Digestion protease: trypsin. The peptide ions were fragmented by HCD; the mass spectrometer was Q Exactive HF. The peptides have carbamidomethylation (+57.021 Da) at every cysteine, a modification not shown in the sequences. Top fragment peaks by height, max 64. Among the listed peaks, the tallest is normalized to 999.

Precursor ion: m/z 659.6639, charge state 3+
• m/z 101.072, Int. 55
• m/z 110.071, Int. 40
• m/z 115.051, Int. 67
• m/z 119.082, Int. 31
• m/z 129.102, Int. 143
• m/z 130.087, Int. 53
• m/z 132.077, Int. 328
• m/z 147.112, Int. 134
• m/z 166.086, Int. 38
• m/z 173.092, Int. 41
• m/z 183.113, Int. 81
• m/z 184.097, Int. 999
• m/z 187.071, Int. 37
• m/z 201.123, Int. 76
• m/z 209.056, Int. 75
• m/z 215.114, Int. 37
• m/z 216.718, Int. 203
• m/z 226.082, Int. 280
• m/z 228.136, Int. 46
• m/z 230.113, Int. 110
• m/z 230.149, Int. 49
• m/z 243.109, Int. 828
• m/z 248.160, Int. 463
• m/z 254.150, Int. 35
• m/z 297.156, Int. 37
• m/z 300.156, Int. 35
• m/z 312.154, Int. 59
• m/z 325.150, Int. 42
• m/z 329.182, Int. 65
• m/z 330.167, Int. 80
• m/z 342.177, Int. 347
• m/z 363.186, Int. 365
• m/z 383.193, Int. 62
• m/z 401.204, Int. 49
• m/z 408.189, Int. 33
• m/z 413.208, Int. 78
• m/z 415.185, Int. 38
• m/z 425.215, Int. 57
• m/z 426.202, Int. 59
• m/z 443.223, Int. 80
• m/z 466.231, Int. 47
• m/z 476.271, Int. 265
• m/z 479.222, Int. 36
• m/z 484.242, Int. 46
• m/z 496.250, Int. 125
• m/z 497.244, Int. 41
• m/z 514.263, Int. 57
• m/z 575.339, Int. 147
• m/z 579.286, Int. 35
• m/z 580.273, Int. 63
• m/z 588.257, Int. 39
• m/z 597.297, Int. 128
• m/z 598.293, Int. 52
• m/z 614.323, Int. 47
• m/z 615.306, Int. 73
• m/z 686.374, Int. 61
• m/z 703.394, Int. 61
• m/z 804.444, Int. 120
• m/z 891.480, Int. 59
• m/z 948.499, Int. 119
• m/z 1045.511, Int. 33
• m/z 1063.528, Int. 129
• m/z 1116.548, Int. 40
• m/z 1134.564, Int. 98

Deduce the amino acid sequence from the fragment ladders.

For precursor m/z 659.6639 and charge 3+: neutral mass 1975.970 Da.

y fragments, read from the C-terminus, starting with one water and one proton (19.018):
y1 147.112: +128.094 = K
y2 248.160: +101.048 = T
y3 363.186: +115.026 = D
y4 476.271: +113.085 = L/I
y5 575.339: +99.068 = V
y6 703.394: +128.055 = Q
y7 804.444: +101.050 = T
y8 891.480: +87.036 = S
y9 948.499: +57.019 = G
y10 1063.528: +115.029 = D
y11 1134.564: +71.036 = A
From the end of the y ladder to the whole peptide (MH+): 842.41 = residues not identified by this step

b ions in order from the N-terminus, measured from a proton (1.007):
b2 243.109: +242.102 = perhaps N + Q (order unknown)
b3 342.177: +99.068 = V
b4 443.223: +101.046 = T
b5 514.263: +71.040 = A
b6 615.306: +101.043 = T

Given the precursor mass, the b ion at 615.306 and the y ion at 1134.564 break bonds that are 228.11 apart: perhaps D + L/I, or E + V (order unknown)

Together the steps give <242.102>VTAT<228.11>ADGSTQVLDTK, with each open stretch written as its mass. L stands for leucine or isoleucine, which have the same mass.

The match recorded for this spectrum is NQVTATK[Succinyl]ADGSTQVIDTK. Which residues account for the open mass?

NQ weighs 242.102, for the gap of 242.102.
K[Succinyl] weighs 228.111, for the gap of 228.11.
Whole peptide: calculated 1975.970 Da, measured 1975.970.

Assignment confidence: 99%
Peaks accounted for:
101.07: imm(Q)
129.10: y1-H2O
130.09: y1-NH3
147.11: y1
173.09: y3-H2O++
183.11: internal VT-H2O
187.07: internal AD
201.12: internal VT
215.11: a2
226.08: b2-NH3
228.14: internal QV
230.11: internal TQ
230.15: y2-H2O
243.11: b2
248.16: y2
300.16: internal K[Succinyl]A
312.15: internal TK[Succinyl]-H2O
325.15: b3-NH3
329.18: internal QVT
330.17: internal TK[Succinyl]
342.18: b3
363.19: y3
383.19: internal ATK[Succinyl]-H2O
401.20: internal ATK[Succinyl]
413.21: b7-H2O++
415.19: internal K[Succinyl]AD
425.22: b4-H2O
426.20: b4-NH3
443.22: b4
476.27: y4
496.25: b5-H2O
514.26: b5
575.34: y5
597.30: b6-H2O
615.31: b6
686.37: y6-NH3
703.39: y6
804.44: y7
891.48: y8
948.50: y9
1045.51: y10-H2O
1063.53: y10
1116.55: y11-H2O
1134.56: y11